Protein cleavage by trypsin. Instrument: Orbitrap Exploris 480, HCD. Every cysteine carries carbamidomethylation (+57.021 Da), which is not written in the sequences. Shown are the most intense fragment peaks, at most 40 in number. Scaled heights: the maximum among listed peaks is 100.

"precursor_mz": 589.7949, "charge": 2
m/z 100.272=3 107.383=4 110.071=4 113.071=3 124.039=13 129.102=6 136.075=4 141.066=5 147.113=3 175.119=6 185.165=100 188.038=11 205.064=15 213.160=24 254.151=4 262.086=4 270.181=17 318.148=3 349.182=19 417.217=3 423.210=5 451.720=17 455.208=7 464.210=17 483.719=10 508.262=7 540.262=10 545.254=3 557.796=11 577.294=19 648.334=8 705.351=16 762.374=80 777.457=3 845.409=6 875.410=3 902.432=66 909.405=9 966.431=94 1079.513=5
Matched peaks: 175.119 y(1) | 349.182 y(3) | 464.210 y(4) | 577.294 y(5) | 648.334 y(6) | 705.351 y(7) | 762.374 y(8) | 909.405 y(9) | 455.208 y(9)++ | 966.431 y(10) | 483.719 y(10)++ | 1079.513 y(11) | 540.262 y(11)++ | 213.160 b(2) | 270.181 b(3) | 417.217 b(4) | 845.409 y(9)-CH4SO | 423.210 y(9)-CH4SO++ | 902.432 y(10)-CH4SO | 451.720 y(10)-CH4SO++ | 508.262 y(11)-CH4SO++ | 185.165 a(2) | 557.796 p-CH4SO++ | 205.064 internal GM[Oxidation] | 262.086 internal GM[Oxidation]G | 318.148 internal IGM[Oxidation]
Peptide call: VIGM[Oxidation]GGALDSSR
Conf.: 99%
Molecular formula: C47H83N15O18S
Bond coverage: 10 of 11
Measured neutral mass: 1177.575 Da
Stretches of unproven order: none